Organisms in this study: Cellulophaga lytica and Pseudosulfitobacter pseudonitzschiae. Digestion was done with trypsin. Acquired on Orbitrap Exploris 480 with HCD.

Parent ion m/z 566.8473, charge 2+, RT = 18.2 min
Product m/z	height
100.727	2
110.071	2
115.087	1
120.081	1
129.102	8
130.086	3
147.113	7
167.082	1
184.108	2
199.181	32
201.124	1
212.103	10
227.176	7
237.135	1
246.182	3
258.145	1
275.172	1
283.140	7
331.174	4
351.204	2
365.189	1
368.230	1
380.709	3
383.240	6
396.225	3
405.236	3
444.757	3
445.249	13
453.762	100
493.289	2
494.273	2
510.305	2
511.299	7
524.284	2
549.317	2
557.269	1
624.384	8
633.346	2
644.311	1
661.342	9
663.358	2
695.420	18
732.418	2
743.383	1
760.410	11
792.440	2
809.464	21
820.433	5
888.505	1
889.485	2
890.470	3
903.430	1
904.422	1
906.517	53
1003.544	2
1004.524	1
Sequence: LIPNAIQHVK, 0.99
PTMs: none | Formula: C52H89N15O13 | Calculated monoisotopic mass: 1131.6764 Da | Explained intensity: 85% | Backbone bonds with an ion: 9 of 9 | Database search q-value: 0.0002 | Species: Cellulophaga lytica | Residues whose order the peaks leave open: none
Fragment annotation: 110.071 [Imm-H], 129.102 [y1-H2O], 130.086 [y1-NH3], 147.113 [y1], 184.108 [internal PN-CO], 199.181 [a2], 212.103 [internal PN], 227.176 [b2], 237.135 [internal HV], 246.182 [y2], 283.140 [internal PNA], 383.240 [y3], 396.225 [internal IPNA], 405.236 [y7²⁺], 445.249 [y8-NH3²⁺], 453.762 [y8²⁺], 493.289 [y4-H2O], 494.273 [y4-NH3], 510.305 [y9²⁺], 511.299 [y4], 524.284 [internal PNAIQ], 624.384 [y5], 661.342 [internal PNAIQH], 695.420 [y6], 792.440 [y7-NH3], 809.464 [y7], 889.485 [y8-NH3], 906.517 [y8]